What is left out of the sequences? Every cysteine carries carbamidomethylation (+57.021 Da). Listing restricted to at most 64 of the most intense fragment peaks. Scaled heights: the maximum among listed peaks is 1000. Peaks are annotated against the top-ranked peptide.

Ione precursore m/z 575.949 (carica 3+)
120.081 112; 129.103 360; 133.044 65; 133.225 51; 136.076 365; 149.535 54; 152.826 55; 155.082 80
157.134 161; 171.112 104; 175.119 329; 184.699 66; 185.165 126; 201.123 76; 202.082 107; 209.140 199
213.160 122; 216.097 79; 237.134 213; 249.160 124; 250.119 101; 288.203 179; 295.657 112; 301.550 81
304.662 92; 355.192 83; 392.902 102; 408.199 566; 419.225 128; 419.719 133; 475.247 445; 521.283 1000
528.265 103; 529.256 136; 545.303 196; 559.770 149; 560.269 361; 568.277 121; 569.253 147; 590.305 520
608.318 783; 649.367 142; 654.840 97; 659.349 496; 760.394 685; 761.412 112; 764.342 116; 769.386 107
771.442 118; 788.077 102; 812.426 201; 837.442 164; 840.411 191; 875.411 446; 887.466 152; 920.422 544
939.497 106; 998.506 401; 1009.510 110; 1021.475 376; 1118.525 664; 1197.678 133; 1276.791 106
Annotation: 133.044 -> immonium C(cam), 175.119 -> y(1), 201.123 -> int IS, 209.140 -> a(2), 216.097 -> int TN, 237.134 -> b(2), 288.203 -> y(2), 295.657 -> b(6)-H2O++, 304.662 -> b(6)++, 408.199 -> b(4), 521.283 -> b(5), 545.303 -> y(4), 559.770 -> y(9)++, 590.305 -> b(6)-H2O, 608.318 -> b(6), 659.349 -> y(5), 760.394 -> y(6), 920.422 -> y(7), 1021.475 -> y(8), 1118.525 -> y(9)
Top hit: HVGNISPTCTNQELR
ID confidence: 0.99
Modified residues: only the fixed ones
Molecular formula: C70H116N24O25S
Monoisotopic mass: 1724.8264 Da
Intensity explained: 52%
Source protein: RNA-binding protein 4B (RBM4B, Q9BQ04)
Location: 81-95
Protein's organism: Homo sapiens
Residues whose order the peaks leave open: H1-V2, G3-N4, Q12-E13

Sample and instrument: The sample originates from Homo sapiens. Recorded for this sample: run type: fraction series; strain: Hep3B; material: cells; health: hepatocellular carcinoma; method: Q Exactive, data-dependent LC-MS/MS; fraction: fraction 1. Dissociation method: HCD.